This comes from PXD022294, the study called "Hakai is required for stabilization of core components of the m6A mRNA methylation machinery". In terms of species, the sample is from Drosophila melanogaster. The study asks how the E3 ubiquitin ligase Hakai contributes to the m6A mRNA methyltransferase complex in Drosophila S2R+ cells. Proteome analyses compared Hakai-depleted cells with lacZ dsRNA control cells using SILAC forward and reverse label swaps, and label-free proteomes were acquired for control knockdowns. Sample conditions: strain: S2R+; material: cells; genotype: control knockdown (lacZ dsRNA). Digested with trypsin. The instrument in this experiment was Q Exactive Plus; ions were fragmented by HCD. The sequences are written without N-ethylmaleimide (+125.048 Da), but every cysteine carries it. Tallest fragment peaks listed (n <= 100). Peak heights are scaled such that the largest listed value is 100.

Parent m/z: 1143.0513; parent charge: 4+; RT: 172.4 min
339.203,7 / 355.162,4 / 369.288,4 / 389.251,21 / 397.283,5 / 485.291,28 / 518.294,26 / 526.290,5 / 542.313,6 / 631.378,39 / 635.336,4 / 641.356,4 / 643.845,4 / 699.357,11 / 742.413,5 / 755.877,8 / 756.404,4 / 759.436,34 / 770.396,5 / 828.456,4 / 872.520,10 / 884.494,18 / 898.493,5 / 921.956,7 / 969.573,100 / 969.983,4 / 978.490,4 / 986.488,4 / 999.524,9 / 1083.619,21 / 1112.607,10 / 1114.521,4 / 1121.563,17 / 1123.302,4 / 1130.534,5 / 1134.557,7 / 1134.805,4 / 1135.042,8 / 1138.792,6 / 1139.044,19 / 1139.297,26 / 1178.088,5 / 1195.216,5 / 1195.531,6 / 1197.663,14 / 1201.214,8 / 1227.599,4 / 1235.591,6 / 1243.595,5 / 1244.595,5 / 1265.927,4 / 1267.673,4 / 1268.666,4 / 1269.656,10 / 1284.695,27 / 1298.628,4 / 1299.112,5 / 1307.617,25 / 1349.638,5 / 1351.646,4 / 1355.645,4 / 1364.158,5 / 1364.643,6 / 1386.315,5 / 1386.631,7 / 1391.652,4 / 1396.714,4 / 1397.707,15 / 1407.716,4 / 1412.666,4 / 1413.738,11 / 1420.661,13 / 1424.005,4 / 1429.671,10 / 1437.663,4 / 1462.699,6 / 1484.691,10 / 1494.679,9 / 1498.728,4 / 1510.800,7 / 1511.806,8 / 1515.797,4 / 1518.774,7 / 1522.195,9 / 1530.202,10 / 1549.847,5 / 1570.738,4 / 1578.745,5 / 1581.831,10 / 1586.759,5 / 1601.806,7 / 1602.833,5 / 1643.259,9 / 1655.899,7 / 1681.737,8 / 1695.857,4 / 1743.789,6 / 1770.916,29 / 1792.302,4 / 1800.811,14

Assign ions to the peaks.
339.203 → int(PLQ)
355.162 → int(QPE)
369.288 → a4
389.251 → y3
397.283 → b4
485.291 → y8++
518.294 → y4
542.313 → y9++
631.378 → y5
635.336 → b11++
641.356 → b6
699.357 → b12++
742.413 → y6-NH3
759.436 → y6
770.396 → b7
872.520 → y7
898.493 → b8
921.956 → b16++
969.573 → y8
969.983 → y17-NH3++
978.490 → y17++
1083.619 → y9
1138.792 → prec-NH3++++
1139.044 → prec-NH3++++ M+1
1139.297 → prec-NH3++++ M+2
1178.088 → y20++
1197.663 → y10
1235.591 → y21++
1243.595 → b21++
1267.673 → y11-NH3
1268.666 → y11-NH3 M+1
1269.656 → b11
1284.695 → y11
1298.628 → b22-H2O++
1299.112 → b22-NH3++
1307.617 → b22++
1355.645 → y23-NH3++
1364.158 → y23++
1391.652 → y35+++
1396.714 → y12-NH3
1397.707 → b12
1413.738 → y12
1420.661 → b24++
1437.663 → y24++
1484.691 → b25++
1494.679 → y25++
1510.800 → b13
1511.806 → b13 M+1
1530.202 → y26++
1578.745 → b27++
1581.831 → b14
1586.759 → y27++
1601.806 → y14
1643.259 → b28++
1695.857 → b15
1743.789 → b30++
1792.302 → b31-NH3++
1800.811 → b31++

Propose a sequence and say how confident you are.
IAVLEDEKGQWQLANM[+15.9949]QEDDRQPEQSTESNNPLQLETIR
Match confidence: 99%
Alternative assignments: none

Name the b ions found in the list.
b4, b6, b7, b8, b11, b12, b13, b14, b15, b16, b21, b22, b24, b25, b27, b28, b30 and b31.

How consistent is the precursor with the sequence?
Theoretical m/z = 1143.0504, thus error = +0.8 ppm.

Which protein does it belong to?
Protein lava lamp (lva, Q8MSS1), residues 543 to 581.

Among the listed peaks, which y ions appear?
y3, y4, y5, y6, y7, y8, y9, y10, y11, y12, y14, y17, y20, y21, y23, y24, y25, y26, y27 and y35.